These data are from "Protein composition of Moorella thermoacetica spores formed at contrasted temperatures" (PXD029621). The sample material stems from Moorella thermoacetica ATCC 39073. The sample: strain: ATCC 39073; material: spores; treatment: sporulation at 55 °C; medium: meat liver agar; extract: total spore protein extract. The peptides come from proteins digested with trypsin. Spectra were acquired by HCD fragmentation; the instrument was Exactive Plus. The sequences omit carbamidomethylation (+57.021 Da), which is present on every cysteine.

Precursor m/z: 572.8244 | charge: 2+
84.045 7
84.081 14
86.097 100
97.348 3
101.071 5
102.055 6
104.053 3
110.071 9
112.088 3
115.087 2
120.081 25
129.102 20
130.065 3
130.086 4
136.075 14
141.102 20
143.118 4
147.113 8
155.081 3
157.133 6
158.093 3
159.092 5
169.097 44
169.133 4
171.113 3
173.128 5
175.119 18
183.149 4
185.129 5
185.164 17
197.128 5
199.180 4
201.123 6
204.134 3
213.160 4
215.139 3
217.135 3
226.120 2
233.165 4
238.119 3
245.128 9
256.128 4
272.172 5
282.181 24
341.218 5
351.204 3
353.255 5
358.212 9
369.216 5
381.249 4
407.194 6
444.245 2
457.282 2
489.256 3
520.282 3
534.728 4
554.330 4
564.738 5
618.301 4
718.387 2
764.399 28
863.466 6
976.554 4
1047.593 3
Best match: PAIVPFLMEK (confident)
Mods: none | Chemical formula: C55H89N11O13S | Calculated mass: 1143.6362 Da | Mass error: -1.7 ppm | Intensity explained: 72% | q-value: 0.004 | Stretches of unproven order: P5-F6, M8-E9
Matched peaks: imm E-H2O 84.045 | imm K-NH3 84.081 | imm L/I 86.097 | imm E 102.055 | imm M 104.053 | imm F 120.081 | y(1)-H2O 129.102 | y(1)-NH3 130.086 | a(2) 141.102 | y(1) 147.113 | internal AI-CO 157.133 | b(2) 169.097 | internal VP-CO 169.133 | internal AI 185.129 | internal IV-CO 185.164 | internal VP 197.128 | internal IV 213.160 | internal PF-CO 217.135 | internal PF 245.128 | b(3) 282.181 | a(4) 353.255 | internal PFL 358.212 | b(4) 381.249 | y(3) 407.194 | internal IVPF 457.282 | y(4) 520.282 | y(6) 764.399 | y(7) 863.466 | y(8) 976.554 | y(9) 1047.593